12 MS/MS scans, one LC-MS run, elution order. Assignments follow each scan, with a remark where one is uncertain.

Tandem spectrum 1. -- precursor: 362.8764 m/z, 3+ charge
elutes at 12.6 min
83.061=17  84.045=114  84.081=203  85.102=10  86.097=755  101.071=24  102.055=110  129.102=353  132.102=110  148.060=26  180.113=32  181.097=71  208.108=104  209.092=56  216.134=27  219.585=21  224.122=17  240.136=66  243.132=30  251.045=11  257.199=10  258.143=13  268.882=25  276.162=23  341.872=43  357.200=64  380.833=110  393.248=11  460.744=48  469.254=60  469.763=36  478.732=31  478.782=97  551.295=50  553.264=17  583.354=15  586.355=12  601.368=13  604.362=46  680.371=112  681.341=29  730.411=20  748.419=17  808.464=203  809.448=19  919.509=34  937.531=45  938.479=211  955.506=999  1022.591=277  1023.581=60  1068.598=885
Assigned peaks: -
Candidates: not identified
Observed mass: 1085.607 Da

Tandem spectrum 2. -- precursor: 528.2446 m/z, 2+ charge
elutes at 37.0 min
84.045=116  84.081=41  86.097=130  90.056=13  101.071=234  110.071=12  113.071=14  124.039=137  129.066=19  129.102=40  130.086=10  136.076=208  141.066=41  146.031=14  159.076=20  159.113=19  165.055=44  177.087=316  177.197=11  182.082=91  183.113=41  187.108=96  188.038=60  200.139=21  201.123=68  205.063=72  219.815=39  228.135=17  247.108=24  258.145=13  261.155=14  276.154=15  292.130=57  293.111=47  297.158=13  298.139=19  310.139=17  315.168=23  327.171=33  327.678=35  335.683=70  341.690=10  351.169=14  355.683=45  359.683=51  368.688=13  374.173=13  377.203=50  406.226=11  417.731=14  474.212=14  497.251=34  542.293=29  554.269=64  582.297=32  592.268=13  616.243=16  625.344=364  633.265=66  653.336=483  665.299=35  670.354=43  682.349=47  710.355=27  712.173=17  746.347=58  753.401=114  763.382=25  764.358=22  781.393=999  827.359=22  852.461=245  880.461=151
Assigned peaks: -
Candidates: no reliable match
Observed mass: 1054.475 Da

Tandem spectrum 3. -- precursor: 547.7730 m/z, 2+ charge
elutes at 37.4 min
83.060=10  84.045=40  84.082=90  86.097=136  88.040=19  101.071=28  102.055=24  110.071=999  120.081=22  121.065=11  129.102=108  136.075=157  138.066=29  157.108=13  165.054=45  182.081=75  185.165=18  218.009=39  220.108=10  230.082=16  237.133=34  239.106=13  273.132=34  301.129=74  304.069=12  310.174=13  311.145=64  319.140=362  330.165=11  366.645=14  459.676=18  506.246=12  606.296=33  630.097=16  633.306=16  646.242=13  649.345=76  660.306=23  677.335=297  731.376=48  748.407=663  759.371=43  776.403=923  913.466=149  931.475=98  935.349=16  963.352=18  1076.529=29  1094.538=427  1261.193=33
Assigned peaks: y1 at 182.081, y2 at 319.140, b5 at 606.296, b6 at 677.335, b7 at 776.403, b8 at 913.466, y2-18 at 301.129, b6-17 at 660.306, b6-18(2+) at 330.165, b7-17 at 759.371, a6 at 649.345, a7 at 748.407, p at 1094.538, internal VH at 237.133, imm. Q-17 at 84.045, imm. Q at 101.071, imm. H at 110.071, imm. Y at 136.075
Candidates: {"RQGYTAVHY": 0.85}
Elemental formula: C49H71N15O14 | Calculated mass: 1093.5305 Da | Protein's organism: Homo sapiens | Observed mass: 1093.531 Da | Order not fixed by the main ion series: R1-T5

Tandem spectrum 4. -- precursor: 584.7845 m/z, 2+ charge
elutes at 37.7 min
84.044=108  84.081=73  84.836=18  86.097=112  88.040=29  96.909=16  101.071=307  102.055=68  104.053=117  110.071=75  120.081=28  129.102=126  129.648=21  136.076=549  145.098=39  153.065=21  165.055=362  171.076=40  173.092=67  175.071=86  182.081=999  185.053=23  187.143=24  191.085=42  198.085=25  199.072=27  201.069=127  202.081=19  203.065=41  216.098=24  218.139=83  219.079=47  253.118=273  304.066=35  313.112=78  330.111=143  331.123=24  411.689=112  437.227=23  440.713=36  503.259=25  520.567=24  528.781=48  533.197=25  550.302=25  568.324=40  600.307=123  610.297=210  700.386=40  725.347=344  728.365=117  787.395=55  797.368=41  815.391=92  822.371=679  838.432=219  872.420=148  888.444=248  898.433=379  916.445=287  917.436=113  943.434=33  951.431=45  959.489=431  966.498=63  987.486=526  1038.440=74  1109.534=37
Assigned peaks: y1 at 182.081, y2 at 253.118, y6 at 725.347, y7 at 838.432, y8 at 966.498, b2 at 203.065, b3 at 331.123, b5 at 600.307, b6 at 728.365, b7 at 815.391, b8 at 916.445, b9 at 987.486, b2-18 at 185.053, b3-18 at 313.112, b8-18 at 898.433, a1 at 88.040, a2 at 175.071, a8 at 888.444, a9 at 959.489, internal TA-28 at 145.098, internal TA at 173.092, internal SQ-18 at 198.085, internal SQ at 216.098, imm. Q-17 at 84.044, imm. L/I at 86.097, imm. Q at 101.071, imm. Y at 136.076
Candidates: {"DSQIRQSTAY": 0.99}
Elemental formula: C48H77N15O19 | Calculated mass: 1167.5520 Da | Protein's organism: Homo sapiens | Observed mass: 1167.554 Da | Order not fixed by the main ion series: D1-S2

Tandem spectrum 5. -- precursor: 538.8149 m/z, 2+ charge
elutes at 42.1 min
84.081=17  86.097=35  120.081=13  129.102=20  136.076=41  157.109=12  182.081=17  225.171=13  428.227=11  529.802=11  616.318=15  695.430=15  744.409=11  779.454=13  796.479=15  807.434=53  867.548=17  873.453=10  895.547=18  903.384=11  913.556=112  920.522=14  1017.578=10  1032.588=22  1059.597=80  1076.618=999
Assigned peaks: y1 at 182.081, y7 at 807.434, y8 at 920.522, b6 at 695.430, b7 at 796.479, b8 at 895.547, b7-17 at 779.454, a8 at 867.548, p-18(2+) at 529.802, p at 1076.618, imm. L/I at 86.097, imm. Y at 136.076
Candidates: {"RLPATRTVY": 0.90}
Elemental formula: C48H81N15O13 | Calculated mass: 1075.6138 Da | Protein's organism: Homo sapiens | Observed mass: 1075.615 Da | Order not fixed by the main ion series: P3-R6

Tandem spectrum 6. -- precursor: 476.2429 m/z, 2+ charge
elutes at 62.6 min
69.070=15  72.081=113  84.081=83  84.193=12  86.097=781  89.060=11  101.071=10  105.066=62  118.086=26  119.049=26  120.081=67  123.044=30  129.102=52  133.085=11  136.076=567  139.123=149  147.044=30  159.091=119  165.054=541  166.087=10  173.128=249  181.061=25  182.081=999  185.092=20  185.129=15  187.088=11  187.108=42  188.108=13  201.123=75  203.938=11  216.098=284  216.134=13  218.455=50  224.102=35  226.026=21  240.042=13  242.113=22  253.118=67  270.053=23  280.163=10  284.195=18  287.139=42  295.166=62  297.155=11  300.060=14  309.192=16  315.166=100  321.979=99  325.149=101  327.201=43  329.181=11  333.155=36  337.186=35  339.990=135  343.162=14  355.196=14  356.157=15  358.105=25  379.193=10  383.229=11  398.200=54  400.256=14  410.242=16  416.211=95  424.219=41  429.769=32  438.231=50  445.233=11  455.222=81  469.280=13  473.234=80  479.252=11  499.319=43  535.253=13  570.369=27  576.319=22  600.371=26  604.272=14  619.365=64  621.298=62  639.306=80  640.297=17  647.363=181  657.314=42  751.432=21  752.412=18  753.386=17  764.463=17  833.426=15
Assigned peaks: y1 at 182.081, y2 at 295.166, y4 at 479.252, b2 at 216.098, b3 at 315.166, b4 at 416.211, b5 at 473.234, b7 at 657.314, b3-18 at 297.155, b4-18 at 398.200, b5-18 at 455.222, b7-18 at 639.306, b7-17 at 640.297, b8-17 at 753.386, internal VT-28 at 173.128, internal PS at 185.092, internal VT at 201.123, internal GPS-18 at 224.102, internal GPS at 242.113, internal QVT at 329.181, internal TGPS at 343.162, internal VTGP at 355.196, imm. V at 72.081, imm. L/I at 86.097, imm. Q at 101.071, imm. Y at 136.076
Candidates: {"SQVTGPSIY": 0.99}
Elemental formula: C42H66N10O15 | Calculated mass: 950.4709 Da | Protein's organism: Homo sapiens | Observed mass: 950.471 Da | Order not fixed by the main ion series: S1-Q2, P6-S7

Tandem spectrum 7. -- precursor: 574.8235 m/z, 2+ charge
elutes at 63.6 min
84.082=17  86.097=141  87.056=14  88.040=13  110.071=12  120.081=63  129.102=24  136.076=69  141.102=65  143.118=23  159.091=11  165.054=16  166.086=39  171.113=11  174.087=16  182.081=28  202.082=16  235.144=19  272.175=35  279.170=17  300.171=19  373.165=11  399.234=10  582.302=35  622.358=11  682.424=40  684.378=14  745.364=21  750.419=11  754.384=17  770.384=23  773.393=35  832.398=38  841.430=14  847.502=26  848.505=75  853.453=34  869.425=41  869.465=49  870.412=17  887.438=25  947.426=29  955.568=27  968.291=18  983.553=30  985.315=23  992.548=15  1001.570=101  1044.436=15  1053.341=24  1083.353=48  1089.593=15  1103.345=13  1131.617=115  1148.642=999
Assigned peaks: y1 at 166.086, y2 at 279.170, y6 at 750.419, y8 at 992.548, b3 at 399.234, b5 at 684.378, b8 at 983.553, b6-17 at 754.384, b7-17 at 853.453, a8 at 955.568, p at 1148.642, imm. L/I at 86.097, imm. F at 120.081
Candidates: {"RLEERSVLF": 0.90}
Elemental formula: C51H85N15O15 | Calculated mass: 1147.6350 Da | Protein's organism: Homo sapiens | Observed mass: 1147.632 Da | Order not fixed by the main ion series: L2-E3, E4-R5, S6-V7

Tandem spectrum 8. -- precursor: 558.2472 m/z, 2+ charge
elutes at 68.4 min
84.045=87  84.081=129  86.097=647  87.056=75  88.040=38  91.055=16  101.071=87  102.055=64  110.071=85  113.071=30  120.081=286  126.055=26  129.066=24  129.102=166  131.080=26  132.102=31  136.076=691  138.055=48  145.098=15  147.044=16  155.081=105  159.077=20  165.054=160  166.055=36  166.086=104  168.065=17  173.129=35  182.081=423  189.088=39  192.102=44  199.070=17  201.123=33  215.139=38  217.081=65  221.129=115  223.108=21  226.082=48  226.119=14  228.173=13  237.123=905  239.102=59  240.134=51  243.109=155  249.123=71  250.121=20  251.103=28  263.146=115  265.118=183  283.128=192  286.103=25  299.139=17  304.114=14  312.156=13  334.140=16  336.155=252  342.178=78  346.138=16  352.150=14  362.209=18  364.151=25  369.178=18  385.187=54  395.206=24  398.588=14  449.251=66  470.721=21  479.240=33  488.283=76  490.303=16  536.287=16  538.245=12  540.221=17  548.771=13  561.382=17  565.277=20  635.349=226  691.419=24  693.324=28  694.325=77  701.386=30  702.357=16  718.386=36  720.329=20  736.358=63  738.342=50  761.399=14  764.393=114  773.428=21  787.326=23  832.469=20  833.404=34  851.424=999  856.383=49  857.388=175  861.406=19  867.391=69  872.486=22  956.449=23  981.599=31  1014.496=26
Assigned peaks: -
Candidates: unassigned
Observed mass: 1114.480 Da

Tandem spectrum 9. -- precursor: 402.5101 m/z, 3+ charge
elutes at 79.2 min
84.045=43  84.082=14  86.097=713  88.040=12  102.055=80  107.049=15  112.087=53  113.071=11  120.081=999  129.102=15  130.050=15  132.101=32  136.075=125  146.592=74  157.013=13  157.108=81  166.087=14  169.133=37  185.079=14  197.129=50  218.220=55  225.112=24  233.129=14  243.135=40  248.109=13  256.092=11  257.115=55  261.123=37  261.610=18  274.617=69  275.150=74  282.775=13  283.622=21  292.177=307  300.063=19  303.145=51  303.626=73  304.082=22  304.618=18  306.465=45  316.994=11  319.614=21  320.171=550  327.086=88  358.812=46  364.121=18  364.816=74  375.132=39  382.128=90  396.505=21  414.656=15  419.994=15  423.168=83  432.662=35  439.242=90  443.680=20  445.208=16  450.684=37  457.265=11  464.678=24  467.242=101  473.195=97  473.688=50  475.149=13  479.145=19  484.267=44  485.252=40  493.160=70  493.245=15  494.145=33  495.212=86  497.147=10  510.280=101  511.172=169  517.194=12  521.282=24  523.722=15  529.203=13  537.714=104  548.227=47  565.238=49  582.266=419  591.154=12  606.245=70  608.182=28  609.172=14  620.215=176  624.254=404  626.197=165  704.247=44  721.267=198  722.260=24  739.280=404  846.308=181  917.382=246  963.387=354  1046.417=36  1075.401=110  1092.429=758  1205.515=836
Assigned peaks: -
Candidates: unassigned
Observed mass: 1204.508 Da

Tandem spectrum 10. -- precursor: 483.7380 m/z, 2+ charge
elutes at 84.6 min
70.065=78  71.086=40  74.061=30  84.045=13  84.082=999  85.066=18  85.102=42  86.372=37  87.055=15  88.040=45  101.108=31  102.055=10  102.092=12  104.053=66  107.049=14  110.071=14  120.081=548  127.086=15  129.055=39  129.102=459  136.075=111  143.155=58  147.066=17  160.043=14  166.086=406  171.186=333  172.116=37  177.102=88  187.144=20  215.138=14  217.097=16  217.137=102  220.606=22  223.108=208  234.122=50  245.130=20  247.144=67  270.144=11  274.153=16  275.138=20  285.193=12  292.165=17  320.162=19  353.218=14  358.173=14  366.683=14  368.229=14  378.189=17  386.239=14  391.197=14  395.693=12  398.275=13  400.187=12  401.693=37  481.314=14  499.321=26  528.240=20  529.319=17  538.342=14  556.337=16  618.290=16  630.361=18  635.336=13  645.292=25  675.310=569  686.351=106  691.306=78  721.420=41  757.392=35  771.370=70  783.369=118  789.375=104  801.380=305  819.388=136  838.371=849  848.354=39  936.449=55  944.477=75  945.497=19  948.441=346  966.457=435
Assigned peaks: y1 at 166.086, y6 at 675.310, y7 at 838.371, b2 at 292.165, b7 at 801.380, b2-18 at 274.153, b2-17 at 275.138, b7-18 at 783.369, a1 at 101.108, internal YVG at 320.162, imm. T at 74.061, imm. K-17 at 84.082, imm. D at 88.040, imm. H at 110.071, imm. F at 120.081, imm. Y at 136.075
Candidates: {"KYVGTHDF": 0.70}
Observed mass: 965.461 Da

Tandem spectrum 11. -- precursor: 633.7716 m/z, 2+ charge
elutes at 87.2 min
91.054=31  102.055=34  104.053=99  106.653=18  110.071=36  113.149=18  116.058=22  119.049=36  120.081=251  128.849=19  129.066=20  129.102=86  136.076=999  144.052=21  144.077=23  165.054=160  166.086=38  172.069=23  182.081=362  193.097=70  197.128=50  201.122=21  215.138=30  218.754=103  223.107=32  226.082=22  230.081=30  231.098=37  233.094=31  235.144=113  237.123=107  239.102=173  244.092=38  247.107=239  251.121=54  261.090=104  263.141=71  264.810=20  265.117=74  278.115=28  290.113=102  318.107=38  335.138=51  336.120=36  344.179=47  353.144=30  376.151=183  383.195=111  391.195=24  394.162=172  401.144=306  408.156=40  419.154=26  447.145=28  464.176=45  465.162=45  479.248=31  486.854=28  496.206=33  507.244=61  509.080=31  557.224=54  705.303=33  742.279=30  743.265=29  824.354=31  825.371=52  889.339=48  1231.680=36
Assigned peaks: y1 at 182.081, y2 at 239.102, y3 at 353.144, b2 at 265.117, b3 at 394.162, b4 at 507.244, y3-17 at 336.120, y4-18 at 464.176, y4-17 at 465.162, y6-18 at 742.279, y6-17 at 743.265, b2-18 at 247.107, b3-18 at 376.151, a2 at 237.123, a4 at 479.248, internal NG-28 at 144.077, internal NG at 172.069, internal EN-18 at 226.082, internal TE at 231.098, internal ME-28 at 233.094, internal EN at 244.092, internal ME at 261.090, internal TEI at 344.179, internal FME at 408.156, imm. E at 102.055, imm. M at 104.053, imm. F at 120.081, imm. Y at 136.076
Candidates: {"YTEIFMENGY": 0.95}
Elemental formula: C58H79N11O19S | Calculated mass: 1265.5274 Da | Protein's organism: Homo sapiens | Observed mass: 1265.529 Da | Order not fixed by the main ion series: Y1-T2, F5-E7

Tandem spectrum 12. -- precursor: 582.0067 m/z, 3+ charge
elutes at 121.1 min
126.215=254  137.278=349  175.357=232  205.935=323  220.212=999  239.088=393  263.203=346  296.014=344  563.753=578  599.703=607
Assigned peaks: -
Candidates: no confident match
Observed mass: 1742.998 Da

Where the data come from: Taxonomy: Homo sapiens. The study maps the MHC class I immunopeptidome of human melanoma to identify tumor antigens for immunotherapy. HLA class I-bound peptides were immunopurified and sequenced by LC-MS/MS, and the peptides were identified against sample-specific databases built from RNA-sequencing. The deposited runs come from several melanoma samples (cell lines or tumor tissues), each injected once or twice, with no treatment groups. Experimental condition: extract: MHC class I immunoprecipitated peptides. Measurement was carried out with no protease digestion. Instrument = orbitrap.